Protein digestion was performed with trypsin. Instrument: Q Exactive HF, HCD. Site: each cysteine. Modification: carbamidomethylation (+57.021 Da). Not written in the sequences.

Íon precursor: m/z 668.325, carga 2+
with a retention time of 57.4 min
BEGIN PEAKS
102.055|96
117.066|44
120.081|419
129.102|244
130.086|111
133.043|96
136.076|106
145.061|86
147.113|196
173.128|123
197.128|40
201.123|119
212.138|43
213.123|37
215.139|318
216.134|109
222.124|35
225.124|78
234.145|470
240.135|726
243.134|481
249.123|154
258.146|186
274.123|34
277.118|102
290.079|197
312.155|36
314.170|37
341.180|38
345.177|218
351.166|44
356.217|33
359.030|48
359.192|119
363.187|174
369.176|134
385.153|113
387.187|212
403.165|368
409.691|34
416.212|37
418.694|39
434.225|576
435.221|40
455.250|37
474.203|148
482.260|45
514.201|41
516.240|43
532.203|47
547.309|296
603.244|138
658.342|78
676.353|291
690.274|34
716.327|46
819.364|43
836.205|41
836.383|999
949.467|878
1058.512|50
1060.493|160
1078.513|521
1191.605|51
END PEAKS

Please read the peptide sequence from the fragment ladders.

From precursor m/z 668.325 and charge 2+, the neutral mass comes to 1334.635 Da.

The y ladder begins at 19.018 (water plus a proton) and is read from the C-terminus:
y1 147.113: +128.095 = K
y2 234.145: +87.032 = S
y3 363.187: +129.042 = E
y4 434.225: +71.038 = A
y5 547.309: +113.084 = L/I
y6 676.353: +129.044 = E
y7 836.383: +160.030 = C(+57.02)
y8 949.467: +113.084 = L/I
y9 1078.513: +129.046 = E
y10 1191.605: +113.092 = L/I
Subtracting the last y ion from MH+: 144.04 = tentatively G + S, order unknown

The b ions, taken from the N-terminus, build up from a proton (1.007):
b2 145.061: +144.054 = tentatively G + S, order unknown
b3 258.146: +113.085 = L/I
b4 387.187: +129.041 = E

That gives [144.054 Da]LELCELAESK; these steps do not settle the rest. Read L as L or I.

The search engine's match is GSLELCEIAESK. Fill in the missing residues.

GS accounts for the 144.054 gap (calc. 144.053).
The peptide's calculated mass is 1334.639 Da.

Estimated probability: 0.99
Ions assigned: 102.055 [imm E], 117.066 [a2], 129.102 [y1-18], 130.086 [y1-17], 133.043 [imm C(cam)], 145.061 [b2], 147.113 [y1], 173.128 [int(SL-28)], 201.123 [int(SL)], 215.139 [int(LE-28)], 216.134 [y2-18], 225.124 [int(LE-18)], 234.145 [y2], 240.135 [b3-18], 243.134 [int(LE)], 258.146 [b3], 274.123 [int(LC)], 290.079 [int(CE)], 314.170 [int(EIA)], 345.177 [y3-18], 356.217 [int(LEL)], 359.192 [a4], 363.187 [y3], 369.176 [b4-18], 385.153 [int(ELC-18)], 387.187 [b4], 403.165 [int(ELC)], 409.691 [y7-18^2], 416.212 [y4-18], 418.694 [y7^2], 434.225 [y4], 474.203 [int(CEIA)], 482.260 [b5-18], 547.309 [y5], 658.342 [y6-18], 676.353 [y6], 819.364 [y7-17], 836.383 [y7], 949.467 [y8], 1060.493 [y9-18], 1078.513 [y9], 1191.605 [y10]